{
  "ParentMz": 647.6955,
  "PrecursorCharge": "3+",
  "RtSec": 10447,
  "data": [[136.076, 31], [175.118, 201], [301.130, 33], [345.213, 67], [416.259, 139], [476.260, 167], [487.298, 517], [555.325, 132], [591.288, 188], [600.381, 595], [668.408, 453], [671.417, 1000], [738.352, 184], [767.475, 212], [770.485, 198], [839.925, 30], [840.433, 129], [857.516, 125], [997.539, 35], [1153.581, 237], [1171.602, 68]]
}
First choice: GREVLLVDDSSVALAQLR, high, 99%
Modified residues: none | Elemental formula: C83H145N25O28 | Theoretical neutral mass: 1940.0691 Da | Explained intensity: 83% | Bonds covered: 11 of 17 | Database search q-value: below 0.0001 | Protein: CheV-like chemotaxis protein (PP_2128, Q88L09)
Peak labels:
y1: 175.118
y3: 416.259
y4: 487.298
y5: 600.381
y6: 671.417
y7: 770.485
y8: 857.516
b5: 555.325
b6: 668.408
b7: 767.475
b9: 997.539
b11: 1171.602
b11-H2O: 1153.581

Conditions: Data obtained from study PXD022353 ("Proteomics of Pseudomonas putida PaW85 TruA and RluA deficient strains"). Source organism: Pseudomonas putida KT2440. Sample conditions: strain: PaW85 (KT2440 isogenic); material: whole cells; genotype: truA deletion; medium: M9 glucose + casamino acids; time: mid-log phase. Protease used: trypsin. Which instrument? LTQ Orbitrap XL.